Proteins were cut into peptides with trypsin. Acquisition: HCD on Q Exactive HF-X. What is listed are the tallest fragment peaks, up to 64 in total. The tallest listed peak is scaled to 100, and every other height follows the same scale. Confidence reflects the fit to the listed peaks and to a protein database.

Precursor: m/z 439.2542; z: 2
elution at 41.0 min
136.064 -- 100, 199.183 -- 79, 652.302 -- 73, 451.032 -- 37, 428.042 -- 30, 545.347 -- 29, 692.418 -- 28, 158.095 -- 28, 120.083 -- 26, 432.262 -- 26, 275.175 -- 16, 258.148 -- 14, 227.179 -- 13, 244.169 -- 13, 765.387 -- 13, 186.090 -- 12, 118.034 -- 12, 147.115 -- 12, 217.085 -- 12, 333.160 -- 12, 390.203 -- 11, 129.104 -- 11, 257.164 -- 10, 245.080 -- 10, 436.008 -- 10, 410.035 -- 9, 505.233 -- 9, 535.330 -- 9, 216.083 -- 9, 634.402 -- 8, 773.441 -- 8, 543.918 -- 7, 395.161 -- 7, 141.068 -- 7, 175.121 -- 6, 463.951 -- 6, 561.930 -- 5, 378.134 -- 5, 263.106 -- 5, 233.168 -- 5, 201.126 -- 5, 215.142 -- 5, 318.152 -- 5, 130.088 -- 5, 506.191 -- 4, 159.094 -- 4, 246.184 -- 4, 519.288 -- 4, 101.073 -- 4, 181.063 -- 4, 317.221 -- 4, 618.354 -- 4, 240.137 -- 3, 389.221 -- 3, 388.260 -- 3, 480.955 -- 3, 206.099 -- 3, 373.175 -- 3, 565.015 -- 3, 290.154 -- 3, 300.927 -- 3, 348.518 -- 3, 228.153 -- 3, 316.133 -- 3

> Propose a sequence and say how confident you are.
NAFISAVR [99%]

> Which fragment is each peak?
120.083 [Imm-F], 158.095 [a2+], 175.121 [y1+], 186.090 [b2+], 240.137 [int(SAV-H2O)], 257.164 [y2-NH3+], 258.148 [int(SAV)], 316.133 [b3-NH3+], 333.160 [b3+], 432.262 [y4+], 545.347 [y5+], 692.418 [y6+]

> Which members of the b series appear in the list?
b2 and b3.

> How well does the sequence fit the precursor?
Against the calculated m/z of 439.2482, the error is +13.8 ppm.

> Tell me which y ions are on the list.
y1, y4, y5 and y6.

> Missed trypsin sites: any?
Missed sites: 0.